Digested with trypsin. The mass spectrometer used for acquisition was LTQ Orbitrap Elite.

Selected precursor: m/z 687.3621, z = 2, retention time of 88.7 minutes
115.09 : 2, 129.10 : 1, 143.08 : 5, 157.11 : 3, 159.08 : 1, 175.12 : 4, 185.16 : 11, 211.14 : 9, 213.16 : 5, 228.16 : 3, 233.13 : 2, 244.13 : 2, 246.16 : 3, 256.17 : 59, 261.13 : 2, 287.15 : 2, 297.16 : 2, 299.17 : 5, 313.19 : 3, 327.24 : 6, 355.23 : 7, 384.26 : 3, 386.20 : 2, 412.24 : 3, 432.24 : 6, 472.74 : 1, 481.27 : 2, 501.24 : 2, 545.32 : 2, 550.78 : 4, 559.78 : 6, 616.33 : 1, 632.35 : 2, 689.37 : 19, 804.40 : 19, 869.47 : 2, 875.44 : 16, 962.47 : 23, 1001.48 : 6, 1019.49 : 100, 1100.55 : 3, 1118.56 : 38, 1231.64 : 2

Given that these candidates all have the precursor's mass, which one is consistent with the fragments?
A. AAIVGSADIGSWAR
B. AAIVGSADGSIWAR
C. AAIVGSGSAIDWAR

B, AAIVGSADGSIWAR. b and y ions matched to peaks: 15 for A, 17 for B and 13 for C.

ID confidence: 0.99
Peak annotations: {"115.09": "a2", "143.08": "b2", "175.12": "y1", "213.16": "internal-IV", "244.13": "internal-VGS", "246.16": "y2", "256.17": "b3", "327.24": "a4", "355.23": "b4", "432.24": "y3", "472.74": "y9-H2O++", "501.24": "y10-H2O++", "545.32": "y4", "550.78": "y11-H2O++", "559.78": "y11++", "616.33": "y12++", "632.35": "y5", "689.37": "y6", "804.40": "y7", "875.44": "y8", "962.47": "y9", "1001.48": "y10-H2O", "1019.49": "y10", "1100.55": "y11-H2O", "1118.56": "y11", "1231.64": "y12"}